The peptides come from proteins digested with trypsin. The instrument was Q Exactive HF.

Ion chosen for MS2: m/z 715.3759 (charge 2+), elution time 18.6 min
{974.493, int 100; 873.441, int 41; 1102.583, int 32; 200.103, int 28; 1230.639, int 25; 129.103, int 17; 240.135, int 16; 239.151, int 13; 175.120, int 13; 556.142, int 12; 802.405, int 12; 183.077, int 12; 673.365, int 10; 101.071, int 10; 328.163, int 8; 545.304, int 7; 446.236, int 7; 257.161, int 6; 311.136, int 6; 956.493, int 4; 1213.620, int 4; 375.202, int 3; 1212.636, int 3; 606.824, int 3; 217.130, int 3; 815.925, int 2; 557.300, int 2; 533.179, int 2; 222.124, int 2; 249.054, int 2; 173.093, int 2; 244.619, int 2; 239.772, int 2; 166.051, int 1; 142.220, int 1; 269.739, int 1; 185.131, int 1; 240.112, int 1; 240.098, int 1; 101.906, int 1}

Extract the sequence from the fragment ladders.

The precursor is at m/z 715.3759, its charge is 2+, and its neutral mass is 1428.737 Da.

We read the y series from the C-terminus, starting from water plus a proton (19.018):
y1 175.120: +156.102 = R
y3 375.202: +200.082 = a gap that could be A + E
y4 446.236: +71.034 = A
y5 545.304: +99.068 = V
y6 673.365: +128.061 = Q
y7 802.405: +129.040 = E
y8 873.441: +71.036 = A
y9 974.493: +101.052 = T
y10 1102.583: +128.090 = K
y11 1230.639: +128.056 = Q
The whole peptide (MH+) lies 199.11 above the last y ion, matching a gap that could be A + Q

Stepping through the b ions from the N-terminus, beginning from a proton (1.007):
b2 200.103: +199.096 = a gap that could be A + Q
b3 328.163: +128.060 = Q
b5 557.300: +229.137 = a gap that could be K + T

Sequence with mass gaps: [199.096 Da]QKTAEQVA[200.082 Da]R.

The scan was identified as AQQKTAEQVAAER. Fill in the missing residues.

199.096: AQ, 199.096 by calculation
200.082: AE, 200.080 by calculation
Peptide mass: 1428.732 Da (calculated).

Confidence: 0.99
Explained peaks:
mz,ion
101.071,imm. Q
173.093,int TA
175.120,y1
183.077,b2-NH3
200.103,b2
257.161,int QK
311.136,b3-NH3
328.163,b3
375.202,y3
446.236,y4
545.304,y5
557.300,b5
606.824,y11-H2O(2+)
673.365,y6
802.405,y7
873.441,y8
956.493,y9-H2O
974.493,y9
1102.583,y10
1212.636,y11-H2O
1213.620,y11-NH3
1230.639,y11